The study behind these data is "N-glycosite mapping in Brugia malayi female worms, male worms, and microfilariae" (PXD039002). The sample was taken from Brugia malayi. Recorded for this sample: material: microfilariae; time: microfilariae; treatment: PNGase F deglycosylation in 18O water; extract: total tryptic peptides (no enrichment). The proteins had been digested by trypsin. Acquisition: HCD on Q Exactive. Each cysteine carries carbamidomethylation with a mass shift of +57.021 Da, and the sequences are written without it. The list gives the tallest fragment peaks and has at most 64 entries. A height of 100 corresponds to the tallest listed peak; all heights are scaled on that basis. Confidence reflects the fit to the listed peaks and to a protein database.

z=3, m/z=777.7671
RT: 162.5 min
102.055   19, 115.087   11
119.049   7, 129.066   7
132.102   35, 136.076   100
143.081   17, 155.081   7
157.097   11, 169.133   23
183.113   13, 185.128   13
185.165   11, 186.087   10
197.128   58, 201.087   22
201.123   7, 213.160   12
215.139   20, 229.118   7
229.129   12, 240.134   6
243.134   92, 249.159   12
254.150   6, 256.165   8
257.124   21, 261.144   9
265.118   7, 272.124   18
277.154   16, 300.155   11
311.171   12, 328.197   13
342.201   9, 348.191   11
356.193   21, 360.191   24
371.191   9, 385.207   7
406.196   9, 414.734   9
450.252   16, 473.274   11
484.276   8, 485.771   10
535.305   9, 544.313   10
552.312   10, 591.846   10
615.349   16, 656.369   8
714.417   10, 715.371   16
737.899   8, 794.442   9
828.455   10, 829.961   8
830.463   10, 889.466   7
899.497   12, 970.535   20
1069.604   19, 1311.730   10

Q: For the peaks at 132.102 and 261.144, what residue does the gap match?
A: The residue mass of glutamate (E) is 129.043, which matches the gap of 129.042.

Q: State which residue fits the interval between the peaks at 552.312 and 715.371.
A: The residue matching the gap of 163.059 is tyrosine (Y), residue mass 163.063.

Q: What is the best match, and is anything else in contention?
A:
1. VGAGAPVYLAAVLEYLAAEVLEL	99%

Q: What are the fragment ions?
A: y1 132.102, y2 261.144, b2 157.097, b5 356.193, b7 552.312, b8 715.371, b9 828.455, b10 899.497, b11 970.535, b12 1069.604, b14 1311.730, y2-18 243.134, a5 328.197, internal GAG 186.087, internal LAA 256.165, internal GAGA 257.124, internal AAE 272.124, internal AEV 300.155, internal VLE 342.201, internal YLA 348.191, internal PVY 360.191, internal AAEV 371.191, internal LAAE 385.207, internal LEY 406.196, internal PVYL 473.274, internal PVYLA 544.313, internal PVYLAA 615.349, immonium E 102.055, immonium Y 136.076

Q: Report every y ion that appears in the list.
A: y1 and y2.

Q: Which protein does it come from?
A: Histone H2A (Bm9762, A0A4E9FLE5), residues 45 to 67; it is shared, with other genes numbering 2.

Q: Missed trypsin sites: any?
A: None.

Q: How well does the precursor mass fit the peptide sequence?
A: Using the theoretical m/z of 777.7664, one obtains an error of +0.9 ppm.